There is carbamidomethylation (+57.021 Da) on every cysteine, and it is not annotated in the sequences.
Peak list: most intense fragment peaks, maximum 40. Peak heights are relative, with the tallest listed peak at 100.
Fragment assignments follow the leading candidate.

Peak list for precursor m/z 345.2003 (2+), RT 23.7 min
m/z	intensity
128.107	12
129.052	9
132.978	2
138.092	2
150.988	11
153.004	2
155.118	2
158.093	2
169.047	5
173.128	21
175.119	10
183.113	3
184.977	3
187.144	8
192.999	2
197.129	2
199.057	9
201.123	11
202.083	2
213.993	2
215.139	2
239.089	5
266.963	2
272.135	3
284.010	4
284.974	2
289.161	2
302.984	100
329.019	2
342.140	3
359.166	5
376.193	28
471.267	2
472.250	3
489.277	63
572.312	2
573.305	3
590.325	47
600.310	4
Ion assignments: 175.119 [y1 +R] | 289.161 [y2 +N] | 376.193 [y3 +S] | 489.277 [y4 +I] | 590.325 [y5 +T] | 201.123 [b2 +VT] | 158.093 [y1-NH3] | 272.135 [y2-NH3] | 359.166 [y3-NH3] | 471.267 [y4-H2O] | 472.250 [y4-NH3] | 572.312 [y5-H2O] | 183.113 [b2-H2O] | 173.128 [a2] | 187.144 [TI-CO internal] | 197.129 [TI-H2O internal] | 202.083 [SN internal] | 215.139 [TI internal]
Candidates:
1) VTISNR 0.70
2) VTLSNR 0.25
The sequence fits with Ile and with Leu.

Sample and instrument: Taxonomy: Homo sapiens. The peptides come from proteins digested with trypsin. Tandem mass spectra were obtained by HCD.